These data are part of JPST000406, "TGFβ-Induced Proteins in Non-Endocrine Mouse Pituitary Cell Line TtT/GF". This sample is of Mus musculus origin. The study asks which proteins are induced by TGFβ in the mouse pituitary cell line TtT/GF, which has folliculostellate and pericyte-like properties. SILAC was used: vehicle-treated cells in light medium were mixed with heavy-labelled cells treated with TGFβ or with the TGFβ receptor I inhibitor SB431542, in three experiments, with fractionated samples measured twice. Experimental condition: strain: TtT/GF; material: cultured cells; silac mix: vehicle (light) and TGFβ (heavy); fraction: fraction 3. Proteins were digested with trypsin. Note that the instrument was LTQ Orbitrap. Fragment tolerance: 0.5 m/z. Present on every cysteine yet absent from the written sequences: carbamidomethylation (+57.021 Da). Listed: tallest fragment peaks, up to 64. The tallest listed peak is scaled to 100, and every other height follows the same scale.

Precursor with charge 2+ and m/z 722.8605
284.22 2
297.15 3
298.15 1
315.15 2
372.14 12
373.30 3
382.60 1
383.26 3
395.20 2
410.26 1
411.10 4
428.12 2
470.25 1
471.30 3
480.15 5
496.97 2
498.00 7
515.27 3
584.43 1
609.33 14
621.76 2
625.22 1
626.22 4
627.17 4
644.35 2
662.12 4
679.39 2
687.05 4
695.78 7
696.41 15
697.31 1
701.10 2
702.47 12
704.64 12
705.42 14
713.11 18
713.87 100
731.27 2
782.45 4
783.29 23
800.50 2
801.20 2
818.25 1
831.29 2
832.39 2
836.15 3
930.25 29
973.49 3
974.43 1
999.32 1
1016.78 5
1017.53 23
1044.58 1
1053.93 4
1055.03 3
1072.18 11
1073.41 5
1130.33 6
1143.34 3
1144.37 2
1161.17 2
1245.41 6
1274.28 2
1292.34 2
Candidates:
* QADLSFSSPVEMK[Label:13C(6)] (0.99)
Chemical formula: C56[13C]6H99N15O22S; Matched intensity: 60%; Bonds covered: 8 of 12; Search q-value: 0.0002; Neutral mass: 1443.706 Da; Order not shown by the fragments: Q1-A2, P9-E11, M12-K13
Fragment matches: 284.22 (y2); 609.33 (y5); 696.41 (y6); 783.29 (y7); 930.25 (y8); 1017.53 (y9); 1130.33 (y10); 1245.41 (y11); 315.15 (b3); 428.12 (b4); 515.27 (b5); 662.12 (b6); 836.15 (b8); 679.39 (y6-NH3); 297.15 (b3-H2O); 411.10 (b4-NH3); 496.97 (b5-H2O); 498.00 (b5-NH3); 644.35 (b6-H2O); 1143.34 (b11-H2O); 713.87 (p-H2O++); 697.31 (y6 isotope)